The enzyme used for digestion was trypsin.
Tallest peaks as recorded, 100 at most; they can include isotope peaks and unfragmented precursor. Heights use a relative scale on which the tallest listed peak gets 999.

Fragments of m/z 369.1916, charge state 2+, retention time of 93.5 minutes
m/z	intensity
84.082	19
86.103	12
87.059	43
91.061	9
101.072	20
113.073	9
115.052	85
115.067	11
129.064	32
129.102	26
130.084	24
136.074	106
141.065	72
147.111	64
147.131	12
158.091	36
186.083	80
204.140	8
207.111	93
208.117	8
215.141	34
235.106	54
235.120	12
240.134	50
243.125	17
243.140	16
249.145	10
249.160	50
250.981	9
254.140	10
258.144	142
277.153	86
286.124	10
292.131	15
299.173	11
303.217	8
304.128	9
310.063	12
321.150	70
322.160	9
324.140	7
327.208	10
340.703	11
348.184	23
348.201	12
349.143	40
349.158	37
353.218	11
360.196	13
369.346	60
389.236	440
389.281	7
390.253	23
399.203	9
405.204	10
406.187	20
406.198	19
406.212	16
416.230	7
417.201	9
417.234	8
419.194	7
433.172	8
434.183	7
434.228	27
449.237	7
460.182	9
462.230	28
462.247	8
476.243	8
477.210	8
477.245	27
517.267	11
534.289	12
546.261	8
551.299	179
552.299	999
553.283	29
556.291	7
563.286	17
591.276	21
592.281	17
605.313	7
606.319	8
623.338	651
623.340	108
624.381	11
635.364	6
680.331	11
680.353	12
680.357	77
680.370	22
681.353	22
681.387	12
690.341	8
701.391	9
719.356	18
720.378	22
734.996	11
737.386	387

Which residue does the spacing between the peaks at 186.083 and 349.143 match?
A difference of 163.060 is observed; it matches tyrosine (Y), residue mass 163.063.

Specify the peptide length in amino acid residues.
7 residues.

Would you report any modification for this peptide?
No, none to report.

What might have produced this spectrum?
GGAYLEK, very high, 99%

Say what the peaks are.
101.072 (internal-GA-CO), 115.052 (b2), 129.064 (internal-GA), 129.102 (y1-H2O), 130.084 (y1-NH3), 136.074 (imm Y), 147.111 (y1), 158.091 (a3), 186.083 (b3), 207.111 (internal-AY-CO), 208.117 (internal-AY-CO 13C), 235.106 (internal-AY), 249.160 (internal-YL-CO), 258.144 (y2-H2O), 277.153 (internal-YL), 349.143 (b4), 360.196 (precursor-H2O++), 389.236 (y3), 406.198 (internal-YLE), 462.230 (b5), 534.289 (y4-H2O), 552.299 (y4), 591.276 (b6), 592.281 (b6 13C), 605.313 (y5-H2O), 606.319 (y5-NH3), 623.340 (y5), 680.357 (y6)

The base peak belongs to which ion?
At m/z 552.299: y4, corresponding to the last 4 residues (YLEK), charge 1+.

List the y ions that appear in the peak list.
y1, y3, y4, y5 and y6.

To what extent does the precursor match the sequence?
The expected m/z is 369.1951, making the error -9.4 ppm.